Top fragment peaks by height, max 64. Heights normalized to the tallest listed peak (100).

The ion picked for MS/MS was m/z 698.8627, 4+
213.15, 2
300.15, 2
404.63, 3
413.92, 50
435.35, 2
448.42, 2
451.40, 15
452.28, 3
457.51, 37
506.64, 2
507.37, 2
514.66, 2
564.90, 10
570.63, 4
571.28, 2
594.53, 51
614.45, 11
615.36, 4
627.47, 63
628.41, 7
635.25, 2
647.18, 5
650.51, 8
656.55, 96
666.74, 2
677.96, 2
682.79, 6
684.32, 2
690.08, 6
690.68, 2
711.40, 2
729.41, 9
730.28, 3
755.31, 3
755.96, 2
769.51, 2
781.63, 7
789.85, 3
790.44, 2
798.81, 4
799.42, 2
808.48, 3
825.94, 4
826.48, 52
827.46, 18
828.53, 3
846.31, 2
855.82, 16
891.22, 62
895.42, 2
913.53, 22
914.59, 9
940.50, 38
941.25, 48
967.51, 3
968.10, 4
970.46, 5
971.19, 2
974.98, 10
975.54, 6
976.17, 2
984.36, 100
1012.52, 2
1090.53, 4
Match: [+304.2071]-TVFVGHTGDC[+57.0215]MSLAVSPDYK[+304.2071]
Est. probability: 99%
Elemental formula: C111[13C]14H196N26[15N]4O37S2 | Intensity explained: 55% | Bond coverage: 10 of 19 | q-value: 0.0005 | Taxon: Mus musculus
Peak labels: 984.36 b16(2+), 891.22 b14(2+), 826.48 y4, 413.92 y4(2+), 940.50 b15(2+), 457.51 y5(2+), 913.53 y5, 827.46 y4 isotope, 855.82 b13(2+), 451.40 y1, 614.45 y2, 974.98 b16-H2O(2+), 914.59 y5 isotope, 729.41 y3, 690.08 b10(2+), 798.81 b12(2+), 615.36 y2 isotope, 730.28 y3 isotope, 452.28 y1 isotope, 755.31 b11(2+), 789.85 b12-H2O(2+)

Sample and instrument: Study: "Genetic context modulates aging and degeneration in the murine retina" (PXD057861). Organism: Mus musculus. The sample: material: retina; mixed conditions: nine mouse strains at 4, 12 and 18 months, both sexes, plus pooled carrier channel. Cleaved with trypsin. Mass spectrometer Orbitrap Eclipse, fragmentation CID. MS2 resolution: low (0.5 m/z tolerance).